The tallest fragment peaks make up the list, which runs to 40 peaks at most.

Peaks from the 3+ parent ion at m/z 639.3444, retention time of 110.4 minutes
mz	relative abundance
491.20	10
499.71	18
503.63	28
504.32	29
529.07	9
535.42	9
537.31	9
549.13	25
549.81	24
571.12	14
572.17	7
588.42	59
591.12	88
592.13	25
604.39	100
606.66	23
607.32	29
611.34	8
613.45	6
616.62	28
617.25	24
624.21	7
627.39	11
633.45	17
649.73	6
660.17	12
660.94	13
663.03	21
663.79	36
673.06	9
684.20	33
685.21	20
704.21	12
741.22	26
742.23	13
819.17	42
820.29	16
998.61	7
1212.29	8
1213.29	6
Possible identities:
1) [TMT6plex]-DLLLGPC[Carbamidomethyl]VDLPMTSR [near certain, 99%]
Mods: a TMT 6/10/11-plex tag on the N-terminus and carbamidomethylation on C7
Elemental formula: C80[13C]4H143N20[15N]O25S2
Explained intensity: 54%
Cleavages seen: 7 of 14
Source protein: Rho guanine nucleotide exchange factor 2 (Arhgef2, Q60875)
Residues: 668-682
Species: Mus musculus
Observed mass: 1915.011 Da
Order taken from the database: D1-L3, P6-C7, P11-R15
Peak assignments: 499.71 is b(7)++, 549.13 is b(8)++, 571.12 is b(3)+, 572.17 is b(3)+ isotope, 588.42 is y(10)++, 591.12 is y(5)+, 592.13 is y(5)+ isotope, 606.66 is b(9)++, 616.62 is y(11)++, 633.45 is p-H2O+++, 663.79 is b(10)++, 673.06 is y(12)++, 684.20 is b(4)+, 704.21 is y(6)+, 741.22 is b(5)+, 742.23 is b(5)+ isotope, 819.17 is y(7)+

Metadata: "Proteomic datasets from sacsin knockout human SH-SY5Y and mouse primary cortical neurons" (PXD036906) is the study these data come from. This one is from Mus musculus. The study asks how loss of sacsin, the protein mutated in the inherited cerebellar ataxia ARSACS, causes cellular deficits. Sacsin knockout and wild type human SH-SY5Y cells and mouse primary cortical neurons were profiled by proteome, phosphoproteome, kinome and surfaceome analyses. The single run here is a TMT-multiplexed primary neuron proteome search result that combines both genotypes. The sample was digested using trypsin. These are CID spectra. Fragment tolerance: 0.5 m/z.